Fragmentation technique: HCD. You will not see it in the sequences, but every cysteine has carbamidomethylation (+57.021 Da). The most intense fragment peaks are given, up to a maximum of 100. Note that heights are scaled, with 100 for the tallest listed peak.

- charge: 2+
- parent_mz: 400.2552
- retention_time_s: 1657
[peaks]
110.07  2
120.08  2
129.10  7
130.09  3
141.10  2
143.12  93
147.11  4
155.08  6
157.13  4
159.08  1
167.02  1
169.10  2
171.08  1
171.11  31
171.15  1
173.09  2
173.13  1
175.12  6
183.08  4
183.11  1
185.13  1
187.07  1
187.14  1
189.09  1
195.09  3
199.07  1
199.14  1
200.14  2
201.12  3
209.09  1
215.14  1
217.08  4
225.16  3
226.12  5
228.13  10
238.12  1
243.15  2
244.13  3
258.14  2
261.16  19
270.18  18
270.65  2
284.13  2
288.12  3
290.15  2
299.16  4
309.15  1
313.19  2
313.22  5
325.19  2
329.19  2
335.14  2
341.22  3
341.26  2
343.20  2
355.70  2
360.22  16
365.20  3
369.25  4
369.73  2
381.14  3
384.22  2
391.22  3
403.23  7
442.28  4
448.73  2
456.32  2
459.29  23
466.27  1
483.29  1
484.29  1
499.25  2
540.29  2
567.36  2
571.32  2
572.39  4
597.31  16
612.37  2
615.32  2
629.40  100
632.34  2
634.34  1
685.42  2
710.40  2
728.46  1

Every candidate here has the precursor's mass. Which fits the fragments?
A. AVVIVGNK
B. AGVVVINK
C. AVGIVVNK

Option C. Matches (b and y ions) = 6 for A, 4 for B and 9 for C.

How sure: 99%
Explained peaks:
  629.40 y6
  143.12 a2
  171.11 b2
  459.29 y4
  261.16 y2
  270.18 int VGI
  360.22 y3
  228.13 b3
  129.10 y1-18
  313.22 a4
  369.25 int VGIV
  147.11 y1
  244.13 y2-17
  341.22 b4
  130.09 y1-17
  343.20 y3-17
  313.19 int VVN
  200.14 a3
  243.15 y2-18
  612.37 y6-17
  728.46 y7
  199.14 int VV
  171.15 int VV-28